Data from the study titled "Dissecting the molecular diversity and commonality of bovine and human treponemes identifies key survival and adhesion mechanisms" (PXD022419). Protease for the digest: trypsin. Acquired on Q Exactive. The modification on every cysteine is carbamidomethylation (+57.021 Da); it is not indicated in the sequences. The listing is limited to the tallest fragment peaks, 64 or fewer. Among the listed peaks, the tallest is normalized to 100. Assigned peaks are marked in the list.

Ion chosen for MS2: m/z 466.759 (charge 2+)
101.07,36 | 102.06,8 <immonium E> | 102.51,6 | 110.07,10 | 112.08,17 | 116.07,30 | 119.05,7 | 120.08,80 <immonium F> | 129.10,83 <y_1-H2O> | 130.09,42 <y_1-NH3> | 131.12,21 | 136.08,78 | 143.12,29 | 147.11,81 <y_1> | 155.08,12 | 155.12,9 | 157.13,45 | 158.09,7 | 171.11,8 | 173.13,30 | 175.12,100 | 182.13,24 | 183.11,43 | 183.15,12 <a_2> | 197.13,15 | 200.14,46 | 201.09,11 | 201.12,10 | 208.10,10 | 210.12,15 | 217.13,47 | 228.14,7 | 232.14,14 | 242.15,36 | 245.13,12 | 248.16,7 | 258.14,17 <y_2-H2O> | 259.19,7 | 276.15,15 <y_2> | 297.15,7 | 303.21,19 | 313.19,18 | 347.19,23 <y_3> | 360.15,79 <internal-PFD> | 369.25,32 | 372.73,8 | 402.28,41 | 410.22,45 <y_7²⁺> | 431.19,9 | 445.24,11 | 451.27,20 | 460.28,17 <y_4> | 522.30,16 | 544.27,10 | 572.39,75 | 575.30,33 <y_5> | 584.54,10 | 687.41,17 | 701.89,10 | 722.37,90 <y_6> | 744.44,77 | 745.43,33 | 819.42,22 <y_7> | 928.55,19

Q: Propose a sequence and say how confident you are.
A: IPFDIAEK (confidence 99%)

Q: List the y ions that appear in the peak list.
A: y1, y2, y3, y4, y5, y6 and y7.

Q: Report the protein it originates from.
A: Cell division protein FtsA (sA, S6A1D9, Treponema pedis), residues 255 to 262.